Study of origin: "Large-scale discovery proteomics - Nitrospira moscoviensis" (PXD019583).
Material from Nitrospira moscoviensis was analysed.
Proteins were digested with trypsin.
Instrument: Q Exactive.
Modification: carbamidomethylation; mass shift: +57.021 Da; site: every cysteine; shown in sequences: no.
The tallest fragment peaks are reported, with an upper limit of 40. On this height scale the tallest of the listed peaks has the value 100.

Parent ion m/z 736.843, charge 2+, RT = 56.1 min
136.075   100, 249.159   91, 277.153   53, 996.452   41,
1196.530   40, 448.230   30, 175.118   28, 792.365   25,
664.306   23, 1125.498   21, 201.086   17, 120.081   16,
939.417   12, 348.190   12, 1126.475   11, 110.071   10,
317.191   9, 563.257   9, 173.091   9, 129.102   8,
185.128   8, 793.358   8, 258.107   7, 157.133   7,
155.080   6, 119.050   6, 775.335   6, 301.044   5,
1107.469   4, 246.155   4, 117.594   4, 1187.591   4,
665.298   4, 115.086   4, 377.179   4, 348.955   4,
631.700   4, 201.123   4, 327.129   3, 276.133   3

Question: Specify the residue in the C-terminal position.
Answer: R (arginine).

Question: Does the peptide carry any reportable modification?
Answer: No modification to report.

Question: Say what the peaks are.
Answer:
- Imm-F, 120.081
- Imm-Y, 136.075
- LA-CO internal, 157.133
- AE-CO internal, 173.091
- y1, 175.118
- LA internal, 185.128
- AE internal, 201.086
- y2, 246.155
- a2, 249.159
- AEG internal, 258.107
- FQ internal, 276.133
- b2, 277.153
- y3, 317.191
- b3, 348.190
- FQT internal, 377.179
- y4, 448.230
- y5, 563.257
- y6, 664.306
- y7-NH3, 775.335
- y7, 792.365
- y9, 996.452
- y10, 1125.498
- y11, 1196.530

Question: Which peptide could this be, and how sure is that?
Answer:
1. YLAEGFQTDMAAR (0.99)